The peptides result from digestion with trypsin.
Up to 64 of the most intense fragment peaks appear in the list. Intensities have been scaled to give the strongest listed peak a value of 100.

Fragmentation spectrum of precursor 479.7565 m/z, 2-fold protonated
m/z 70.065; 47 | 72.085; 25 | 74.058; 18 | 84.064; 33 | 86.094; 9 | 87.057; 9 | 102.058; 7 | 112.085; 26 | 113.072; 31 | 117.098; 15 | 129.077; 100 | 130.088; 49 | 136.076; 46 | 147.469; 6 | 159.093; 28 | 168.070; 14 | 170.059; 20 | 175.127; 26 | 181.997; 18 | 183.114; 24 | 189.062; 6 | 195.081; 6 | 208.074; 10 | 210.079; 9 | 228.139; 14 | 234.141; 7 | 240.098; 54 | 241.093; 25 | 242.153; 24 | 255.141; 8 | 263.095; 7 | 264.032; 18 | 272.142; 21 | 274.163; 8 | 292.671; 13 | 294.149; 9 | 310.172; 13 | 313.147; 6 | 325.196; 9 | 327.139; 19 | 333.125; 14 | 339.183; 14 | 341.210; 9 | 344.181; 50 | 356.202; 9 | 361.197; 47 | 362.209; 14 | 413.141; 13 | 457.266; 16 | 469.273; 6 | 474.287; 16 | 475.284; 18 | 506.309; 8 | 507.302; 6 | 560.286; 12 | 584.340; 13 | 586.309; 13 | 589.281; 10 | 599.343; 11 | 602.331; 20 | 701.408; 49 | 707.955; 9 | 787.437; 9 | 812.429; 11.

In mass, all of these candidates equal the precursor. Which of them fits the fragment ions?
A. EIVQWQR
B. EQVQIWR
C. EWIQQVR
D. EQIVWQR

B, namely EQVQIWR.

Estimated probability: 0.99
Assigned peaks:
86.09,imm(L/I)
102.06,a1
112.09,imm(R-17)
159.09,imm(W)
240.10,b2-18
344.18,y2-17
361.20,y2
457.27,y3-17
469.27,int. QVQI
474.29,y3
602.33,y4
701.41,y5
812.43,y6-17